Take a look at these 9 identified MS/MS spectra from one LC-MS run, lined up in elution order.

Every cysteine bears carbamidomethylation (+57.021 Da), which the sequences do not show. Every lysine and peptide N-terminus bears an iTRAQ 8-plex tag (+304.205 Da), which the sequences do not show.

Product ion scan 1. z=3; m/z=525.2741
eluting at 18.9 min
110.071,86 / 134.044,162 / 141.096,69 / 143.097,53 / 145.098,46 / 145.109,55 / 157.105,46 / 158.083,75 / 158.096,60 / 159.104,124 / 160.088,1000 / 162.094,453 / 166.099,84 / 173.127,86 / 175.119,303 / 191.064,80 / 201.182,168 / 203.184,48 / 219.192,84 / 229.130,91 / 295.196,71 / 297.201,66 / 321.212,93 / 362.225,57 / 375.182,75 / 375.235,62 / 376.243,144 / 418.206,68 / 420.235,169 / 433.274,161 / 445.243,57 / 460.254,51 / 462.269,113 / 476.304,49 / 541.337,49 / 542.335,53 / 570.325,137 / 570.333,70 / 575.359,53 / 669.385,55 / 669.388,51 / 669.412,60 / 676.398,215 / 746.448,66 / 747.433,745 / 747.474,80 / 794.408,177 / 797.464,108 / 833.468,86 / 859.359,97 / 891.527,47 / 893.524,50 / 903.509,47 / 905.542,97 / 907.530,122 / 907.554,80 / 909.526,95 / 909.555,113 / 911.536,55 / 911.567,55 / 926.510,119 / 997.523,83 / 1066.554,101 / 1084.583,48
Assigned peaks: 134.044 y1 +D, 191.064 y2 +G, 433.274 b1 +Q, 570.333 b2 +H, 669.388 b3 +V, 797.464 b4 +Q, 926.510 b5 +E, 997.523 b6 +A, 1084.583 b7 +S, 1066.554 b7-H2O, 542.335 a2, 110.071 immonium H
First choice: QHVQEASVSLGD (very likely)
Mods: only the fixed ones; Precursor mass error: -2.9 ppm; Source protein: Exosome complex component RRP41 (Exosc4, Q921I9)

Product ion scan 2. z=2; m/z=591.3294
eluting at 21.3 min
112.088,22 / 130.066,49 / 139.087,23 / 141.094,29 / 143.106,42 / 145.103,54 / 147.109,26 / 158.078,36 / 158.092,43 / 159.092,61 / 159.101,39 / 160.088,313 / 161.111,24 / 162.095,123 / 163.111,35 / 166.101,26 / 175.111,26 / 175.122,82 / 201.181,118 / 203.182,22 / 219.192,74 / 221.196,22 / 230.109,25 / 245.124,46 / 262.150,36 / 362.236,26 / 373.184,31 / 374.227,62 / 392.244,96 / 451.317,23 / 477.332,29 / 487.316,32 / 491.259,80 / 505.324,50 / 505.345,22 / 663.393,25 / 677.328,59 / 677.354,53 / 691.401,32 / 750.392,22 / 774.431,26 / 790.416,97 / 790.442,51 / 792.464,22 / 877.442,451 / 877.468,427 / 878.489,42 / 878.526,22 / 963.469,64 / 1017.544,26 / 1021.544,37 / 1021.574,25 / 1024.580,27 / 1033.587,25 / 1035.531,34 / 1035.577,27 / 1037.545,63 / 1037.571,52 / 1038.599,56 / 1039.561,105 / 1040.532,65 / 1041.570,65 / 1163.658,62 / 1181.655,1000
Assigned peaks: 175.122 y1 +R, 262.150 y2 +S, 491.259 y4 +TQ, 677.328 y5 +W, 790.416 y6 +L, 392.244 b1 +S, 505.324 b2 +L, 691.401 b3 +W, 792.464 b4 +T, 158.092 y1-NH3, 245.124 y2-NH3, 373.184 y3-NH3, 487.316 b2-H2O, 774.431 b4-H2O, 477.332 a2, 1181.655 parent, 159.092 immonium W
First choice: SLWTQSR (near certain)
Mods: only the fixed ones; Precursor mass error: -5.5 ppm; Source protein: LIM domain and actin-binding protein 1 (Lima1, Q9ERG0)

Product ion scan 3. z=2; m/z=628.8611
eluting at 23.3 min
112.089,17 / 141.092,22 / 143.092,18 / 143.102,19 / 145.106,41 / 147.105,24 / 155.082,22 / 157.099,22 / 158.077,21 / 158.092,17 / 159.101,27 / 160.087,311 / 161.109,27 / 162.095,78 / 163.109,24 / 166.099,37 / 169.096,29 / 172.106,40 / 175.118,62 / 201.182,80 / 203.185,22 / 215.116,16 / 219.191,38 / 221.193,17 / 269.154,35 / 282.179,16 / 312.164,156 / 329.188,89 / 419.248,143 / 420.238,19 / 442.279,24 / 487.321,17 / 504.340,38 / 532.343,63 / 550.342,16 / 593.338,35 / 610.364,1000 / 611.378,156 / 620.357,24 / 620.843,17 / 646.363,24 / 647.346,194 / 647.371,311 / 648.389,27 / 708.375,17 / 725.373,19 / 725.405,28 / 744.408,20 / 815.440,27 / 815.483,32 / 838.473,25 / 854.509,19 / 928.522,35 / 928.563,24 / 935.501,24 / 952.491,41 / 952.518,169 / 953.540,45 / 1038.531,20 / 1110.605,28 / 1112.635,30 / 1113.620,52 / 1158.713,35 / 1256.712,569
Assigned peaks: 175.118 y1 +R, 329.188 y3 +PG, 442.279 y4 +L, 610.364 y6 +PA, 725.405 y7 +D, 838.473 y8 +L, 419.248 b1 +N, 532.343 b2 +L, 647.371 b3 +D, 744.408 b4 +P, 815.440 b5 +A, 928.522 b6 +L, 158.092 y1-NH3, 215.116 y2-NH3, 312.164 y3-NH3, 593.338 y6-NH3, 708.375 y7-NH3, 504.340 a2, 620.357 parent-NH3++, 1256.712 parent, 155.082 internal PG, 169.096 internal PA, 282.179 internal PAL
First choice: NLDPALPGR (near certain)
Mods: only the fixed ones; Precursor mass error: -9.1 ppm; Source protein: Mortality factor 4-like protein 2 (Morf4l2, Q9R0Q4)

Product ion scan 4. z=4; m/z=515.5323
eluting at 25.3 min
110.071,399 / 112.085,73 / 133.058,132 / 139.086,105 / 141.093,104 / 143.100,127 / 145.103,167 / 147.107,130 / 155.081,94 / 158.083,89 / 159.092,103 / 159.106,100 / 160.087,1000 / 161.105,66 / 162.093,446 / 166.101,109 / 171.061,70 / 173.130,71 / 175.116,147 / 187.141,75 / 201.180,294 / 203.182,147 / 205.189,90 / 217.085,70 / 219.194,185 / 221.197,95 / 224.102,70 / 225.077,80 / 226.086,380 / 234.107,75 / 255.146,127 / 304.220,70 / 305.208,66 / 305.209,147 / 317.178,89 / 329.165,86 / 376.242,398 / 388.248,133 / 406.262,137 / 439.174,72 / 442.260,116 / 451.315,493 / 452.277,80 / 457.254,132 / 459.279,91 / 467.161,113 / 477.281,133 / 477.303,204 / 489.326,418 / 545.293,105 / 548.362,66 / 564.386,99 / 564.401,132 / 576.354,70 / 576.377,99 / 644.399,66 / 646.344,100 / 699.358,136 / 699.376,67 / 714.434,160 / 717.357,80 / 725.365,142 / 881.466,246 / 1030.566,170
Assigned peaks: 451.315 y1 +K, 564.401 y2 +I, 406.262 b1 +T, 477.303 b2 +A, 576.377 b3 +V, 459.279 b2-H2O, 548.362 a3
First choice: TAVEDSGTTVETIK (very likely)
Mods: only the fixed ones; Precursor mass error: -14.8 ppm; Source protein: E3 ubiquitin-protein ligase BRE1A (Rnf20, Q5DTM8)

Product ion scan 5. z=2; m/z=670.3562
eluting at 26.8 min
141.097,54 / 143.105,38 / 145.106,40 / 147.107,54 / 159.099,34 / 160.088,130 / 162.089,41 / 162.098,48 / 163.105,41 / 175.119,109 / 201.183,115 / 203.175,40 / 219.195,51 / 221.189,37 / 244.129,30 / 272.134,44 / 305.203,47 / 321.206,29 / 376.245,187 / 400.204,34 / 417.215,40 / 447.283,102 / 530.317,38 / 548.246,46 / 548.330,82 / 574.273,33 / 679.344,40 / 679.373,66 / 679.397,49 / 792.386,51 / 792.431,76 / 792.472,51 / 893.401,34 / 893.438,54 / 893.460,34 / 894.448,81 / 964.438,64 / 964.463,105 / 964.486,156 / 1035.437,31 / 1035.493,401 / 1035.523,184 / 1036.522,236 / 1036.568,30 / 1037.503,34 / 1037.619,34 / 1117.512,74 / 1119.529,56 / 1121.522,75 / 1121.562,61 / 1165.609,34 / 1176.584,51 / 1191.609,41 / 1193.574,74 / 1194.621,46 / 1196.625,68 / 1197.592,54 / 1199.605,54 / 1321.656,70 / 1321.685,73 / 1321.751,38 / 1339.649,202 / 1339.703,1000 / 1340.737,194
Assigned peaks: 175.119 y1 +R, 417.215 y3 +QN, 792.386 y6 +MLM, 893.438 y7 +T, 964.463 y8 +A, 376.245 b1 +A, 447.283 b2 +A, 548.330 b3 +T, 679.373 b4 +M, 792.472 b5 +L, 1165.609 b8 +MQN, 272.134 y2-NH3, 530.317 b3-H2O, 1339.703 parent
First choice: AATMLMQNR (near certain)
Mods: only the fixed ones; Precursor mass error: -5.7 ppm; Source protein: Ras and Rab interactor 1 (Rin1, Q921Q7)

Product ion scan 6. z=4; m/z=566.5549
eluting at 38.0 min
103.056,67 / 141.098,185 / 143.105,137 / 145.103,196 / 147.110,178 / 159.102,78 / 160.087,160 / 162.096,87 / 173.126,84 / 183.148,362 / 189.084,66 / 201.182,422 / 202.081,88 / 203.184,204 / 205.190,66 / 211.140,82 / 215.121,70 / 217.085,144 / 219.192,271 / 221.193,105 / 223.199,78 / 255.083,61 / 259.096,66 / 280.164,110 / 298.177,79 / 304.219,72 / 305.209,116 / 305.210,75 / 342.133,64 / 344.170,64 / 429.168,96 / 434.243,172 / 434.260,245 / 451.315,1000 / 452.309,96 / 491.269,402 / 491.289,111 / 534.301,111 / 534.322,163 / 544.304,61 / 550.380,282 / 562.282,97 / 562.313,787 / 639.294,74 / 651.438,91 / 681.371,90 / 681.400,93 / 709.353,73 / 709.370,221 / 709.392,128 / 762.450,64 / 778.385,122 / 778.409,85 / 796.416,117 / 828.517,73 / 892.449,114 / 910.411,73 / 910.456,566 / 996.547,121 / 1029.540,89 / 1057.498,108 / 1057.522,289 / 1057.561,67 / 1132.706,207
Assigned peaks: 451.315 y1 +K, 550.380 y2 +V, 651.438 y3 +T, 996.547 y6 +SEE, 434.260 b1 +E, 491.269 b2 +G, 562.313 b3 +A, 709.392 b4 +F, 796.416 b5 +S, 910.456 b6 +N, 1057.522 b7 +F, 544.304 b3-H2O, 778.409 b5-H2O, 892.449 b6-H2O, 534.322 a3, 202.081 internal SN, 280.164 internal PIS-H2O, 298.177 internal PIS, 305.210 intact tag
First choice: EGAFSNFPISEETVK (near certain)
Mods: only the fixed ones; Precursor mass error: -3.9 ppm; Source protein: Nucleolar RNA helicase 2 (Ddx21, Q9JIK5)

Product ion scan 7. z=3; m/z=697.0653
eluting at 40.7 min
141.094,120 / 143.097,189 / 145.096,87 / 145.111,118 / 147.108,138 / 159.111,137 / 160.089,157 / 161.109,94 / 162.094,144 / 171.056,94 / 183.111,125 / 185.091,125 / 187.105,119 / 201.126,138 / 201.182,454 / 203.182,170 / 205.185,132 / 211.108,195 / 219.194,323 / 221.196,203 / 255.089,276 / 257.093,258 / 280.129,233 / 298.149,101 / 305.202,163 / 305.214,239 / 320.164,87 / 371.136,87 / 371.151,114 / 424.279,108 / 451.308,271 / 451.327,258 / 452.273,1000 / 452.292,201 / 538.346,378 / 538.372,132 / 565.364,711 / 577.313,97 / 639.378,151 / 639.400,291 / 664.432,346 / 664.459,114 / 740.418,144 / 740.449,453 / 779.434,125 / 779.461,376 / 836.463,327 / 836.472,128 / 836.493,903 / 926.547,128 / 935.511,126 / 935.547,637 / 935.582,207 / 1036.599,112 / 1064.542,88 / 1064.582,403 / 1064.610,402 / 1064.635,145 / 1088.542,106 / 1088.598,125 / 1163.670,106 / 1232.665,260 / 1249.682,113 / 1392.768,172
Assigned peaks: 451.327 y1 +K, 538.346 y2 +S, 639.400 y3 +T, 740.449 y4 +T, 926.547 y6 +SV, 452.273 b1 +F, 565.364 b2 +I, 664.432 b3 +V, 779.461 b4 +D, 836.472 b5 +G, 935.547 b6 +V, 1064.582 b7 +E, 1163.670 b8 +V, 1232.665 b9-H2O, 424.279 a1, 1036.599 a7, 305.214 intact tag
First choice: FIVDGVEVSVTTSK (near certain)
Mods: only the fixed ones; Precursor mass error: -9.0 ppm; Source protein: STE20-like serine/threonine-protein kinase (Slk, O54988)

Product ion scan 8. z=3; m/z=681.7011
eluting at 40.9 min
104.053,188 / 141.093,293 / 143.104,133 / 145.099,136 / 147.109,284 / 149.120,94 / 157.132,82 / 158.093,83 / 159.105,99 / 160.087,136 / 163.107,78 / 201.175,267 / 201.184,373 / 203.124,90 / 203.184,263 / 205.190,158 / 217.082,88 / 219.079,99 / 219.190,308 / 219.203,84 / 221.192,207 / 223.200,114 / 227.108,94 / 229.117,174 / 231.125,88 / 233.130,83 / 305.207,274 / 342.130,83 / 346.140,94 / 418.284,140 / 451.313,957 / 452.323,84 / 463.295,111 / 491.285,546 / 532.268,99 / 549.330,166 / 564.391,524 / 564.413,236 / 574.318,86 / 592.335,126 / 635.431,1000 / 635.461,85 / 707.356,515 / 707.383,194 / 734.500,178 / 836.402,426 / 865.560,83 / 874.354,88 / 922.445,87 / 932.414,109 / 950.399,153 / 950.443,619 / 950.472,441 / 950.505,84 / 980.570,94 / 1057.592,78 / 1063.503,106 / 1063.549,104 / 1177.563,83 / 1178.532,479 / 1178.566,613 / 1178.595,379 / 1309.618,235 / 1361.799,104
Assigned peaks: 451.313 y1 +K, 564.391 y2 +L, 635.431 y3 +A, 734.500 y4 +V, 865.560 y5 +M, 980.570 y6 +D, 491.285 b1 +W, 592.335 b2 +T, 707.356 b3 +D, 836.402 b4 +E, 950.443 b5 +N, 1063.549 b6 +I, 1178.566 b7 +D, 1309.618 b8 +M, 574.318 b2-H2O, 932.414 b5-H2O, 463.295 a1, 922.445 a5, 217.082 internal TD, 229.117 internal ID, 346.140 internal DMV, 104.053 immonium M
First choice: WTDENIDMVALK (near certain)
Mods: only the fixed ones; Precursor mass error: -7.5 ppm; Source protein: Cytoplasmic dynein 1 heavy chain 1 (Dync1h1, Q9JHU4)

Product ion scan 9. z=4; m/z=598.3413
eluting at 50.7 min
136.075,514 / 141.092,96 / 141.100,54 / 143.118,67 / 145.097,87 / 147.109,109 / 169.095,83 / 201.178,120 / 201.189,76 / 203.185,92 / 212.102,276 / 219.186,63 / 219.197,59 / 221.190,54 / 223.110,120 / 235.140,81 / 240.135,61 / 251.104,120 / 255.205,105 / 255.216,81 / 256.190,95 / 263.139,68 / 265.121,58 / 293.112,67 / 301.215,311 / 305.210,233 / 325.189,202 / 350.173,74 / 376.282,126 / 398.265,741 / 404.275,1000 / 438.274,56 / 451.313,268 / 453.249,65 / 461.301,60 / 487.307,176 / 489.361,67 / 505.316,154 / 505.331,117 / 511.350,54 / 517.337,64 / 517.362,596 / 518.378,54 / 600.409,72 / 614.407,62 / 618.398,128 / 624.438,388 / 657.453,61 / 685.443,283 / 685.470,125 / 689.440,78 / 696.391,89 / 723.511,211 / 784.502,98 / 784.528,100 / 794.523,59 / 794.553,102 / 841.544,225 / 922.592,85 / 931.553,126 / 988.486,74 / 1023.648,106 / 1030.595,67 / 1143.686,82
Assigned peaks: 451.313 y1 +K, 696.391 y3 +NM, 988.486 y5 +YE, 404.275 b1 +V, 517.362 b2 +L, 614.407 b3 +P, 685.443 b4 +A, 784.528 b5 +V, 841.544 b6 +G, 1023.648 b8-H2O, 376.282 a1, 489.361 a2, 657.453 a4, 136.075 immonium Y, 305.210 intact tag
First choice: VLPAVGISYVVYENMK (near certain)
Mods: only the fixed ones; Precursor mass error: -7.5 ppm; Source protein: Mitochondrial adenyl nucleotide antiporter SLC25A24 (Slc25a24, Q8BMD8)

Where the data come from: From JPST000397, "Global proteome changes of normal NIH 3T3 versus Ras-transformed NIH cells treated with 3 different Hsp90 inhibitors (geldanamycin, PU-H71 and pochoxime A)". Organism of origin: Mus musculus. An isogenic pair of normal and Ras-transformed NIH-3T3 mouse fibroblasts was used to test how three chemically different Hsp90 inhibitors (geldanamycin, PU-H71, pochoxime A) change the proteome, and whether transformed cells are more sensitive. Cells were treated at IC25 doses or with DMSO for 24 h, and the eight conditions were multiplexed with iTRAQ 8-plex in three biological experiments, each fractionated before LC-MS/MS. Conditions of this sample: material: cultured fibroblast cells; time: 24 h treatment; medium: DMEM with 10% fetal bovine serum; mixed in run: normal NIH-3T3 and Ras-transformed NIH-3T3 cells treated with vehicle (DMSO), geldanamycin, PU-H71 or pochoxime A. Protease for the digest: trypsin. Mass spectrometer used: TripleTOF 5600.